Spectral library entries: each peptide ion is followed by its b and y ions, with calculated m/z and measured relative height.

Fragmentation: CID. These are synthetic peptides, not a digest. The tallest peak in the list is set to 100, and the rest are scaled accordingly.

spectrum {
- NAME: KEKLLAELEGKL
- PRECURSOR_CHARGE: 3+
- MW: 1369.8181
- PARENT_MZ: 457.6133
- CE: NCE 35
ProductMz,rel_int,assignment
132.102,2,y1
258.145,2,b2
260.197,2,y2
280.176,9,y5^2
306.708,3,b5^2
317.218,30,y3
342.226,6,b6^2
344.697,2,y6^2
380.216,4,y7^2
386.240,3,b3
406.747,11,b7^2
436.758,6,y8^2
446.261,100,y4
463.289,2,b8^2
499.324,4,b4
527.811,16,b9^2
556.322,14,b10^2
557.348,7,y10^2
559.345,34,y5
612.408,37,b5
620.369,60,b11^2
621.869,36,y11^2
683.445,8,b6
688.388,15,y6
759.425,11,y7
812.488,7,b7
872.509,2,y8
925.572,2,b8
985.593,1,y9
1054.614,2,b9
1111.636,2,b10
}

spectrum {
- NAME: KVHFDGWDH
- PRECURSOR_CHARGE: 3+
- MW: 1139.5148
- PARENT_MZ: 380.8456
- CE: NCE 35
ProductMz,rel_int,assignment
156.077,46,y1
183.118,3,b3^2
256.653,9,b4^2
257.606,9,y4^2
271.104,9,y2
314.166,37,b5^2
315.119,6,y5^2
342.677,9,b6^2
365.230,51,b3
388.654,46,y6^2
435.716,3,b7^2
457.183,26,y3
493.230,37,b8^2
506.717,40,y8^2
514.204,100,y4
629.231,37,y5
776.300,6,y6
}

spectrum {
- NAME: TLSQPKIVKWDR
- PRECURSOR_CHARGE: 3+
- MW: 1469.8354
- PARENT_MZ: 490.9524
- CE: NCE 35
ProductMz,rel_int,assignment
175.119,4,y1
215.139,8,b2
302.171,1,b3
328.192,2,b6^2
352.198,1,y5^2
384.734,2,b7^2
408.740,1,y6^2
430.230,1,b4
434.269,1,b8^2
472.787,11,y7^2
476.225,12,y3
521.314,23,y8^2
585.343,4,y9^2
604.320,19,y4
628.859,100,y10^2
648.869,4,b11^2
685.401,4,y11^2
768.461,3,b7
867.530,1,b8
1041.620,1,y8
}

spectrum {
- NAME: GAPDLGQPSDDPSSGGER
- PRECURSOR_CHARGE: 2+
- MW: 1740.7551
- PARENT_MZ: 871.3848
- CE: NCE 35
ProductMz,rel_int,assignment
454.230,9,b5
505.237,5,y5
511.251,5,b6
552.234,2,y11^2
616.263,2,y12^2
639.310,22,b7
689.321,32,y7
701.316,7,y14^2
736.362,3,b8
758.829,2,y15^2
804.348,9,y8
807.356,61,y16^2
823.394,7,b9
919.375,2,y9
938.421,6,b10
1006.407,4,y10
1053.448,17,b11
1103.460,100,y11
1231.519,3,y12
1288.540,16,y13
1324.565,1,b14
1401.624,3,y14
1567.651,4,b17
}

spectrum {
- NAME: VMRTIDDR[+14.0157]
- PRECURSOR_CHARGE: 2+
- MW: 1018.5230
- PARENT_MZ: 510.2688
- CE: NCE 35
ProductMz,rel_int,assignment
189.135,19,y1
304.162,70,y2
387.217,2,b3
488.265,4,b4
601.349,1,b5
633.320,3,y5
716.376,100,b6
831.403,18,b7
}